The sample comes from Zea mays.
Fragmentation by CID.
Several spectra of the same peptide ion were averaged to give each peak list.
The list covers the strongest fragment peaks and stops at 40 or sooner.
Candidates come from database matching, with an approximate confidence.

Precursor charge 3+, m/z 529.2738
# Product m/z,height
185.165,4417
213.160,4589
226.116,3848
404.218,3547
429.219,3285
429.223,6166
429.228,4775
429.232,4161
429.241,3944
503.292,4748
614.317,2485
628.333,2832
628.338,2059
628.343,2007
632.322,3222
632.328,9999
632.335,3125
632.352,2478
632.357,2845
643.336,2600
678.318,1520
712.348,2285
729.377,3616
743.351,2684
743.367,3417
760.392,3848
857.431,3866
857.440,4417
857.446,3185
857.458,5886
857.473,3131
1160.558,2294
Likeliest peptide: LVVNSDTPQEVEAGK
Posterior probability: 99%
Modifications: none
Molecular formula: C67H112N18O26
Matched intensity: 48%
Cleavages seen: 8 of 14
Fragment annotation:
185.165: a2
213.160: b2
226.116: internal PQ
404.218: y4
429.223: y8 2+
503.292: y5
614.317: y6-H2O
628.333: b6
632.322: y6
678.318: y13-H2O 2+
712.348: b7-NH3
729.377: b7
743.351: y7-NH3
760.392: y7
857.440: y8
1160.558: y11